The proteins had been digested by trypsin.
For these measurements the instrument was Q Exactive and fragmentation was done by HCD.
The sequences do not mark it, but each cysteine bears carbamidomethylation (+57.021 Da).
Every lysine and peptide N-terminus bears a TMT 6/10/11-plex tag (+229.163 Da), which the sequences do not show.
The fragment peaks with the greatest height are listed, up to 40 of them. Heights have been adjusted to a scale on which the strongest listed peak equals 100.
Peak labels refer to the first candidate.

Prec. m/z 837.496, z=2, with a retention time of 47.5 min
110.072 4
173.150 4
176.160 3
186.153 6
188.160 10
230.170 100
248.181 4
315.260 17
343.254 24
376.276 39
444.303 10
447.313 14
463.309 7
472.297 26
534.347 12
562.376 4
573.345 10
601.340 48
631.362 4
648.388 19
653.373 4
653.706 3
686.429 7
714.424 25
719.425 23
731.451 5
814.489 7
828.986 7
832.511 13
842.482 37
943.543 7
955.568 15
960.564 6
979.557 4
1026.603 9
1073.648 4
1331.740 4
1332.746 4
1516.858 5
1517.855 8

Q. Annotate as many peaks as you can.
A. {"y1": 376.276, "y2": 447.313, "y3": 534.347, "y4": 648.388, "y5": 719.425, "y6": 832.511, "y7": 960.564, "y8": 1073.648, "y10": 1331.740, "b1": 343.254, "b2": 472.297, "b3": 601.340, "b4": 714.424, "b5": 842.482, "b6": 955.568, "b7": 1026.603, "y4-NH3": 631.362, "y7-NH3": 943.543, "a1": 315.260, "a2": 444.303, "a3": 573.345, "a4": 686.429, "a5": 814.489, "parent-NH3(2+)": 828.986, "whole tag": 230.170, "y10 isotope": 1332.746}

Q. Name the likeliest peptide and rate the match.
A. {"LEELQLANSAK": 0.99}

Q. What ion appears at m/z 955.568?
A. The peak at m/z 955.568 is the ion b6, which here means the first 6 residues (LEELQL), charge 1+.